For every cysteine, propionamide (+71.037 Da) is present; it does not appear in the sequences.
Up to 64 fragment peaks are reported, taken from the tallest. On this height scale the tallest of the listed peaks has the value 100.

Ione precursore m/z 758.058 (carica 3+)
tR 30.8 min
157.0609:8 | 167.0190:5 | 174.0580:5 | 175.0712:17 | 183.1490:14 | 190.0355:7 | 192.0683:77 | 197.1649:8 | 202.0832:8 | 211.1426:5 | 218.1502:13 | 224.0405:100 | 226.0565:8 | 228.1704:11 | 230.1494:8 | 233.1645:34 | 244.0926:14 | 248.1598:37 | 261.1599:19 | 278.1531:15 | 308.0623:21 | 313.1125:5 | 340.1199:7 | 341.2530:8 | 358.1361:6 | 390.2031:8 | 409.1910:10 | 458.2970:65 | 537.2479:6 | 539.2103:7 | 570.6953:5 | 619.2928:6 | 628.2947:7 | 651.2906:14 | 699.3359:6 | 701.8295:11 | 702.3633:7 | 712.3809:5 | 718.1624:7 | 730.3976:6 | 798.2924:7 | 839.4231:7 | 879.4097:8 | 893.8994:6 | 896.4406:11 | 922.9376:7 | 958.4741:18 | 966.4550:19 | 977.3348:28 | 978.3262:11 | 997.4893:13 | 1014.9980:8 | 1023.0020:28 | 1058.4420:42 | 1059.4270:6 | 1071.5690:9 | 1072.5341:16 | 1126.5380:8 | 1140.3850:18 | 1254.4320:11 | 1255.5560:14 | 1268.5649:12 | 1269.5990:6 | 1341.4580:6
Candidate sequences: {"KVISSSQVDQEIGFNRHEAK": "90%"}
Modifications: none
Explained intensity: 16%
Backbone bonds with an ion: 9 of 19
Protein match: E3 ubiquitin-protein ligase Praja-2 (Pja2, Q80U04)
Residues: 317-336
Measured neutral mass: 2271.152 Da
Residues whose order the peaks leave open: S6-Q7, V8-E11, G13-E18, A19-K20
Identified fragments:
211.1426  b2-NH3
218.1502  y2
228.1704  b2
341.2530  b3
712.3809  b7-H2O
730.3976  b7
879.4097  y15++
922.9376  y16++
958.4741  y8
966.4550  y17++
1023.0020  y18++
1071.5690  y9
1072.5341  y19++
Further peaks fit a co-eluting peptide: LFEETGHEDPITK, 2+, precursor 758.37. Ions: y2 248.1598, b2 261.1599, b3 390.2031, y4 458.2970, y6 702.3633, y7 839.4231, y8 896.4406, y9 997.4893, b9 1058.4420, y10 1126.5380, b11 1268.5649

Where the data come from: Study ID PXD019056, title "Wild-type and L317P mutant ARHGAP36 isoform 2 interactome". The sample was obtained from Mus musculus. Recorded for this sample: strain: NIH-3T3; material: fibroblast cells; treatment: retroviral transduction of ARHGAP36-LAP; time: 24 hours after transduction; medium: DMEM with 10% calf serum; extract: LAP tandem affinity purification (anti-GFP and S-protein beads), on-bead digest. The digestion used trypsin.